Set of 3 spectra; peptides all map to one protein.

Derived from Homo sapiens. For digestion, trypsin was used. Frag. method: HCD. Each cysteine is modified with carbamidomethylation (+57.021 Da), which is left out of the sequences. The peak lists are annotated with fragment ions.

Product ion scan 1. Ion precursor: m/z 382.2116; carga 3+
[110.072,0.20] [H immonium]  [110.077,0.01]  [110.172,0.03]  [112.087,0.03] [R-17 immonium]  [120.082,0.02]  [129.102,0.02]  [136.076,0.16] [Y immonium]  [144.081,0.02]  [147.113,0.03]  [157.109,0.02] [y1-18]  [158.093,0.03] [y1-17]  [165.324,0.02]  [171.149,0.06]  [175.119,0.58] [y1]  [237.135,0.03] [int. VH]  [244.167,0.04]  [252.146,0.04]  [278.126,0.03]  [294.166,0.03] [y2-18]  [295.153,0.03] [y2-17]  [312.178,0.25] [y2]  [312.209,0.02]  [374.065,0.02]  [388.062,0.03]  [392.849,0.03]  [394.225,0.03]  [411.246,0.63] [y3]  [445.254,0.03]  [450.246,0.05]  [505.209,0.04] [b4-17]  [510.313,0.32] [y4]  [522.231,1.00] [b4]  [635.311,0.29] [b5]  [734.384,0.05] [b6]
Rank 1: RYSDIVVHR (0.99)

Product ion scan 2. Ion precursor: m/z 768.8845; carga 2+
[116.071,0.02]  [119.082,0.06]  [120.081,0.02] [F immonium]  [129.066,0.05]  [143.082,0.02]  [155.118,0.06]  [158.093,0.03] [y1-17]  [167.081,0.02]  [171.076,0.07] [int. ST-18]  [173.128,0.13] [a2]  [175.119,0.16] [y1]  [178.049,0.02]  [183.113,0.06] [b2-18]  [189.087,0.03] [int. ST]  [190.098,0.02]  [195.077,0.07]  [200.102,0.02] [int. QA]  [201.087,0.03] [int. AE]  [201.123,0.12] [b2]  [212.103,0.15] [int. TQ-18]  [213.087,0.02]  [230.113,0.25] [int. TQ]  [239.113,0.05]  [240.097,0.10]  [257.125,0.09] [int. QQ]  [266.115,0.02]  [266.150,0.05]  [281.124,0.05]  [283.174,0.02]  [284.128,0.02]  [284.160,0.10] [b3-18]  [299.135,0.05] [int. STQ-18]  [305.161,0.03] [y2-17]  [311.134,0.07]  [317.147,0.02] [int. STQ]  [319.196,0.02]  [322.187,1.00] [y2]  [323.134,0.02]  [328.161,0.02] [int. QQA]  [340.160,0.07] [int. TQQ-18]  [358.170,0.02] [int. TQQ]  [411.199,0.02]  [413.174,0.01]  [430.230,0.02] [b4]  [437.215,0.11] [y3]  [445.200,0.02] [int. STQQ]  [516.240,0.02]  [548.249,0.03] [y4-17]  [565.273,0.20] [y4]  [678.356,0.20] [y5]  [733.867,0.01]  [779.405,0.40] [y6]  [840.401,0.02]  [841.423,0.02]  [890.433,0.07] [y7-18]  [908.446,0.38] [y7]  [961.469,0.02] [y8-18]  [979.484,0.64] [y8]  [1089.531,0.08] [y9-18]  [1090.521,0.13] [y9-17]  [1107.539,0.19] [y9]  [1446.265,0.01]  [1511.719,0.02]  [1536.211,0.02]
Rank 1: ISTQQAETLQDFR (0.99)

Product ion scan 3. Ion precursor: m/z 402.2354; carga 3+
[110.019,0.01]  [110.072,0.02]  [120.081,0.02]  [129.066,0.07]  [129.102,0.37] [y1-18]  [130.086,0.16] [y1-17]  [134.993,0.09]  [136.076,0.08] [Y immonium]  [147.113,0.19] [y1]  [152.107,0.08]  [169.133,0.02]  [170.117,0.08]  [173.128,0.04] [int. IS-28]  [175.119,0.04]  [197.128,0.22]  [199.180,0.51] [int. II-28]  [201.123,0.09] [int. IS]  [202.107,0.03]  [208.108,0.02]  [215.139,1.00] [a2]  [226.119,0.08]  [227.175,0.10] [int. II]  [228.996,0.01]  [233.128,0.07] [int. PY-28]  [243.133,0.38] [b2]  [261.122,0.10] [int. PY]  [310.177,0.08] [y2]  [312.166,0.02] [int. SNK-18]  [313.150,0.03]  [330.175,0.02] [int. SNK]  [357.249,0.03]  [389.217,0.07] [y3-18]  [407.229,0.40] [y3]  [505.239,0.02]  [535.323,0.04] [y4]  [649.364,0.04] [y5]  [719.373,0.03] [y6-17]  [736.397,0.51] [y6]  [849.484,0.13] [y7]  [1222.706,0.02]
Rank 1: LEIISNKPYK (0.99)

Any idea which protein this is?
DIS3-like exonuclease 1 (DIS3L, Q8TF46).

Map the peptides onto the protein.
ISTQQAETLQDFR (379-391), RYSDIVVHR (801-809), LEIISNKPYK (969-978).

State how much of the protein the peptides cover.
32/1054 residues (3%).